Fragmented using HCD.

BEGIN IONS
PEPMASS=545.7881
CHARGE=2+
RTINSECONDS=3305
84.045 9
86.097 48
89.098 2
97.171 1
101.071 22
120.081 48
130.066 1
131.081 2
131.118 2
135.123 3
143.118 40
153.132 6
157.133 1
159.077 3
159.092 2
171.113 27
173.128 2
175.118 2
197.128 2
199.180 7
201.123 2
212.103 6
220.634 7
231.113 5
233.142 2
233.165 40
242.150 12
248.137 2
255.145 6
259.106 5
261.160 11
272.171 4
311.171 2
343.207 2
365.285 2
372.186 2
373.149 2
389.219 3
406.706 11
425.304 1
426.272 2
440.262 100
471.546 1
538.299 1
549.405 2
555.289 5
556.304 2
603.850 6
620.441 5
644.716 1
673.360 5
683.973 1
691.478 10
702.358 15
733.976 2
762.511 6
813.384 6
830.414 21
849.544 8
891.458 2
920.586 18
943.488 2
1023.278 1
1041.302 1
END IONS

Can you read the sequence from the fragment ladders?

Precursor m/z 545.7881 at 2+ works out to 1089.562 Da neutral mass.

y series | from C-terminus | start H2O + H+ (19.018):
y1 175.118: +156.100 = R
y2 272.171: +97.053 = P
y3 343.207: +71.036 = A
y4 440.262: +97.055 = P
y5 555.289: +115.027 = D
y6 702.358: +147.069 = F
y7 830.414: +128.056 = Q
Taking the last y ion from MH+ leaves 260.15 = a gap that could be F + L/I

b series (read from the N-terminus; start 1.007, a proton):
b2 261.160: +260.153 = a gap that could be F + L/I
b3 389.219: +128.059 = Q

Together the steps give [gap 260.153]QFDPAPR, with each open stretch written as its mass.

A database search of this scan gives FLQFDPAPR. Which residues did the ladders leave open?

FL accounts for the 260.153 gap (calc. 260.152).
Peptide mass: 1089.561 Da (calculated).

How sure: near certain, 99%
Identified fragments:
175.118: y1
272.171: y2
343.207: y3
440.262: y4
220.634: y4++
555.289: y5
702.358: y6
830.414: y7
261.160: b2
389.219: b3
255.145: y2-NH3
813.384: y7-NH3
406.706: y7-H2O++
233.165: a2
242.150: int(LQ)
84.045: Imm-Q-NH3
86.097: Imm-L/I
101.071: Imm-Q
120.081: Imm-F